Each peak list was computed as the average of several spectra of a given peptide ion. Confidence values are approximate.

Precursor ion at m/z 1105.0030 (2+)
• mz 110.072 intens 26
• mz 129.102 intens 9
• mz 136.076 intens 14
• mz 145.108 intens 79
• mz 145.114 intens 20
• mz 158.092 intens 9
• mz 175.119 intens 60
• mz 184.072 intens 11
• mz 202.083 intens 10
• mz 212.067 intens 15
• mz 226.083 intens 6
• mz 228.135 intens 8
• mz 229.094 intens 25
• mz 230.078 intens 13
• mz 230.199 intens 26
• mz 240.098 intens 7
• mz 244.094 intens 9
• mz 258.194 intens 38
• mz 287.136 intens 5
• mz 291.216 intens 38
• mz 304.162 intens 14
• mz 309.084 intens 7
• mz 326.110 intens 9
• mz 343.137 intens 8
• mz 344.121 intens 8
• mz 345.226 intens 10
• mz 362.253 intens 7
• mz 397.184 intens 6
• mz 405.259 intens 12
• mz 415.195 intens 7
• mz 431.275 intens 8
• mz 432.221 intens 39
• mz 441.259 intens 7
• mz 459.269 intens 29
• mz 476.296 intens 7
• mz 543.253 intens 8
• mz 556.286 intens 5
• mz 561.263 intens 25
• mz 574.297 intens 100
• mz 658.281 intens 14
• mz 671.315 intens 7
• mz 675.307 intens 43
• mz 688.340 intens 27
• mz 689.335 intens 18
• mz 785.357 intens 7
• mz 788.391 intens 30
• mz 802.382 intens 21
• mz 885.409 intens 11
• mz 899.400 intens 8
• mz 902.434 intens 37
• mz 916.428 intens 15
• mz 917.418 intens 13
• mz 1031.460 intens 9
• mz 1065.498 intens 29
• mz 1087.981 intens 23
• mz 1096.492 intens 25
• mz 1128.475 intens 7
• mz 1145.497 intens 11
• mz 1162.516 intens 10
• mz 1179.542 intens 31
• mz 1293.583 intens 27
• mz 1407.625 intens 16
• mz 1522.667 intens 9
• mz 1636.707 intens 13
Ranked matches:
* [iTRAQ4plex]-ISNDNNNNNYNLNEQER - secure, 99%
Calculated mass: 2207.9913 Da | Explained intensity: 81% | Bond coverage: 16 of 16
What each peak is: 574.297: b4, 145.108: intact tag, 175.119: y1, 675.307: y5, 432.221: y3, 258.194: b1, 902.434: y7, 1179.542: y9, 788.391: y6, 459.269: b3, 1065.498: y8, 688.340: b5, 1293.583: y10, 230.199: a1, 229.094: internal NN, 561.263: y4, 1096.492: precursor-NH3++, 802.382: b6, 689.335: b5 M+1, 1407.625: y11, 916.428: b7, 136.076: Y immonium, 304.162: y2, 658.281: y5-NH3, 230.078: internal ND, 917.418: b7 M+1, 885.409: y7-NH3, 184.072: internal SN-H2O, 345.226: b2, 1162.516: y9-NH3, 202.083: internal SN, 244.094: internal NE, 158.092: y1-NH3, 543.253: y4-H2O, 344.121: internal NDN, 343.137: internal NNN, 431.275: a3, 228.135: internal NL, 899.400: b7-NH3, 415.195: y3-NH3, 671.315: b5-NH3, 785.357: b6-NH3, 441.259: b3-H2O, 226.083: internal NE-H2O, 556.286: b4-H2O, 287.136: y2-NH3

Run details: The sample material stems from Plasmodium falciparum. Fragmentation type: HCD.